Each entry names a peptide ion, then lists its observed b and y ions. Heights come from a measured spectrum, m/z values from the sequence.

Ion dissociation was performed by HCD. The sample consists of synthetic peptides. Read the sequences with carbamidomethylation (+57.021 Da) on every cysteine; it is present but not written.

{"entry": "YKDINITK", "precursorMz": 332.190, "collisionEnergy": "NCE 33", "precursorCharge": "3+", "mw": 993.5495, "peak_list": [[147.113, 75, "y1"], [181.126, 2, "y3++"], [204.100, 2, "b3++"], [248.160, 100, "y2"], [292.166, 27, "b2"], [361.245, 21, "y3"], [407.193, 57, "b3"], [416.250, 2, "y7++"], [475.287, 6, "y4"], [520.277, 8, "b4"], [588.372, 2, "y5"], [634.320, 2, "b5"], [703.398, 5, "y6"]]}

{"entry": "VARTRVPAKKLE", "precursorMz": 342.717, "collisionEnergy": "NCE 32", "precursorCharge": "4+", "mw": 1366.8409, "peak_list": [[148.060, 32, "y1"], [171.113, 5, "b2"], [228.482, 4, "b6+++"], [261.145, 9, "y2"], [292.685, 100, "b5++"], [327.214, 8, "b3"], [342.219, 32, "b6++"], [343.216, 8, "y6++"], [369.908, 9, "b10+++"], [389.239, 19, "y3"], [390.746, 4, "b7++"], [407.603, 10, "b11+++"], [423.598, 30, "y11+++"], [426.264, 10, "b8++"], [490.312, 28, "b9++"], [517.334, 13, "y4"], [554.359, 15, "b10++"], [584.363, 3, "b5"], [685.424, 4, "y6"], [851.521, 3, "b8"]]}

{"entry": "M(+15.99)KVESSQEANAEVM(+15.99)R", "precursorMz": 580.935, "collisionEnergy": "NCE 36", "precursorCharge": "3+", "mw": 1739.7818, "peak_list": [[175.119, 39, "y1"], [276.138, 39, "b2"], [296.144, 7, "b5++"], [322.154, 33, "y2"], [339.660, 15, "b6++"], [375.206, 44, "b3"], [403.689, 15, "b7++"], [421.223, 78, "y3"], [468.211, 24, "b8++"], [504.249, 39, "b4"], [532.245, 13, "y9++"], [550.265, 81, "y4"], [591.281, 33, "b5"], [596.269, 13, "b11++"], [621.302, 80, "y5"], [678.313, 44, "b6"], [735.345, 94, "y6"], [806.383, 100, "y7"], [935.425, 39, "y8"], [1006.451, 11, "b9"]]}

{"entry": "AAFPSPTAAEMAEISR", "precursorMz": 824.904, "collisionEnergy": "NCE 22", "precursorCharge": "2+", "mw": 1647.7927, "peak_list": [[290.150, 6, "b3"], [387.203, 2, "b4"], [474.235, 4, "b5"], [588.290, 9, "y11++"], [680.332, 100, "y13++"], [753.867, 34, "y14++"], [835.398, 2, "y7"], [906.435, 3, "y8"], [977.472, 2, "y9"], [1175.573, 12, "y11"], [1262.604, 3, "y12"], [1359.657, 12, "y13"]]}

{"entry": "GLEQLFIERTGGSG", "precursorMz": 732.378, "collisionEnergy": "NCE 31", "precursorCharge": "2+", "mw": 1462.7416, "peak_list": [[163.071, 4, "y2"], [171.113, 18, "b2"], [300.155, 13, "b3"], [378.162, 4, "y5"], [428.214, 8, "b4"], [534.263, 15, "y6"], [541.298, 11, "b5"], [663.306, 31, "y7"], [688.366, 7, "b6"], [776.390, 44, "y8"], [801.451, 3, "b7"], [923.458, 100, "y9"], [1036.542, 34, "y10"], [1086.594, 6, "b9"], [1164.601, 13, "y11"], [1187.642, 3, "b10"], [1293.643, 4, "y12"]]}

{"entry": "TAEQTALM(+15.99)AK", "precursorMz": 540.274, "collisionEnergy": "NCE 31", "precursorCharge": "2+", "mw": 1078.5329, "peak_list": [[147.113, 7, "y1"], [173.092, 96, "b2"], [218.150, 16, "y2"], [302.135, 23, "b3"], [325.681, 4, "y6++"], [365.185, 39, "y3"], [389.710, 4, "y7++"], [430.193, 8, "b4"], [454.231, 3, "y8++"], [478.269, 43, "y4"], [549.307, 52, "y5"], [650.354, 100, "y6"], [778.413, 48, "y7"], [907.455, 57, "y8"], [978.492, 7, "y9"]]}

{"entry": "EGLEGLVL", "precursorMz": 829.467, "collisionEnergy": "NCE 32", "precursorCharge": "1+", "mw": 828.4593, "peak_list": [[132.102, 10, "y1"], [187.071, 17, "b2"], [300.155, 100, "b3"], [429.198, 31, "b4"], [486.219, 3, "b5"], [599.304, 5, "b6"], [698.372, 2, "b7"]]}

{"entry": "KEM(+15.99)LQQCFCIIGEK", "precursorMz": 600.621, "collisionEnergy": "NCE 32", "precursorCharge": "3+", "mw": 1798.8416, "peak_list": [[147.113, 26, "y1"], [258.145, 12, "b2"], [276.155, 8, "y2"], [323.665, 21, "b5++"], [333.177, 79, "y3"], [360.191, 5, "y6++"], [387.694, 23, "b6++"], [405.180, 22, "b3"], [433.726, 6, "y7++"], [446.261, 68, "y4"], [467.710, 11, "b7++"], [513.741, 5, "y8++"], [518.264, 45, "b4"], [559.345, 45, "y5"], [621.259, 3, "b9++"], [646.323, 42, "b5"], [719.376, 100, "y6"], [774.381, 26, "b6"], [866.444, 79, "y7"], [934.412, 14, "b7"], [1026.475, 35, "y8"], [1081.480, 5, "b8"], [1154.533, 6, "y9"], [1241.511, 2, "b9"]]}

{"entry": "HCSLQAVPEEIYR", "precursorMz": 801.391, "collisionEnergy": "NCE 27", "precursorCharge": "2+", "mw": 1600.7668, "peak_list": [[175.119, 6, "y1"], [298.097, 76, "b2"], [385.129, 10, "b3"], [498.213, 12, "b4"], [580.309, 7, "y4"], [626.271, 18, "b5"], [697.309, 13, "b6"], [796.377, 46, "b7"], [806.404, 100, "y6"], [905.473, 25, "y7"], [976.510, 42, "y8"], [1104.568, 34, "y9"], [1217.652, 18, "y10"], [1304.684, 77, "y11"], [1464.715, 23, "y12"]]}